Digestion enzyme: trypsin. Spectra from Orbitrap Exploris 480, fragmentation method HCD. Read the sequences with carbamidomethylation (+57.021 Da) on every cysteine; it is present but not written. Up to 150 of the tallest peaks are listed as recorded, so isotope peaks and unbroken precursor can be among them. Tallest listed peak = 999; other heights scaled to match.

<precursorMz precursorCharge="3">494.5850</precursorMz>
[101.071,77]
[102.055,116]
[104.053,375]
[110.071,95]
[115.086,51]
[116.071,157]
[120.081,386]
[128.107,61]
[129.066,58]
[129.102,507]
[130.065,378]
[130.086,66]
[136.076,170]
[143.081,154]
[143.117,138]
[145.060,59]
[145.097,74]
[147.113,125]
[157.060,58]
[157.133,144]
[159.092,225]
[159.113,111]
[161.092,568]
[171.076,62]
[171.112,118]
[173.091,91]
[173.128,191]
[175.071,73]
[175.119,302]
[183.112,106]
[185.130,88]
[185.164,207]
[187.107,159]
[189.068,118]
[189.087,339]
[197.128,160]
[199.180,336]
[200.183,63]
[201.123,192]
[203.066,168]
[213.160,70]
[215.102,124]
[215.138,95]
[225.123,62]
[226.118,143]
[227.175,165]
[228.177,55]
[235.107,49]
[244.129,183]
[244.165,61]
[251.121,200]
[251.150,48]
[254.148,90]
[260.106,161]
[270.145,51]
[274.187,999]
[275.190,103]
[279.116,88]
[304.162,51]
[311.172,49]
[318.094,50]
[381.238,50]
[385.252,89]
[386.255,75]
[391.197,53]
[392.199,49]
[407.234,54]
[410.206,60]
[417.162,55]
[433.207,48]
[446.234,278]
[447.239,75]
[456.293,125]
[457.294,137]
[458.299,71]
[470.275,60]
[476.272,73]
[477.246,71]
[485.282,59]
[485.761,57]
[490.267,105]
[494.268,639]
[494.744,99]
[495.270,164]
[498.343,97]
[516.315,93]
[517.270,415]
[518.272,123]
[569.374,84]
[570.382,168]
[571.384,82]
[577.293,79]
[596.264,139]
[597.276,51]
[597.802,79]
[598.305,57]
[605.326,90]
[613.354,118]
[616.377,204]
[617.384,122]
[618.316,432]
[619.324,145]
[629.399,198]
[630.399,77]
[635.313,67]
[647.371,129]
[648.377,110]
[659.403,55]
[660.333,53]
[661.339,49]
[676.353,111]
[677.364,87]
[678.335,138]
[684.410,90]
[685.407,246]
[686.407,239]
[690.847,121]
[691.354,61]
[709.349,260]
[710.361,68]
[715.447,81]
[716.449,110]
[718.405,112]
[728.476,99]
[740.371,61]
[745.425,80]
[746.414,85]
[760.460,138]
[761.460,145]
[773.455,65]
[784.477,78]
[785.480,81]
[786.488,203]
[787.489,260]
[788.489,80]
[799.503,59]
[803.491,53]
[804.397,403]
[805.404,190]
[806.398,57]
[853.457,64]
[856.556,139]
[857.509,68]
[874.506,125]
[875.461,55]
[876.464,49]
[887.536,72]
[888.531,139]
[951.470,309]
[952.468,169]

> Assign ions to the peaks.
immonium F = 120.08; immonium W = 159.09; a2 = 161.09; b2-H2O = 171.08; y1 = 175.12; b2 = 189.09; b3-H2O = 270.15; y2 = 274.19; y2 iso1 = 275.19; int(DKF) = 391.20; y4 = 446.23; y4 iso1 = 447.24; int(VDKF) = 490.27; y5 = 517.27; y5 iso1 = 518.27; b11-NH3++ = 596.26; y10++ = 597.80; y10++ iso1 = 598.31; y6 = 618.32; y6 iso1 = 619.32; b6-H2O = 660.33; b6 = 678.34; y12++ = 690.85; y12++ iso1 = 691.35; y7 = 804.40; y7 iso1 = 805.40; y8 = 951.47; y8 iso1 = 952.47

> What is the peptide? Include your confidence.
TSVDKFWTAGDVR
Assignment confidence: 99%
Close rivals: none
Probably mixed in: SDVDLAPLR (2+, m/z 493.27): b2 = 203.07; y3 = 385.25; b4 = 417.16; y4 = 456.29; y5 = 569.37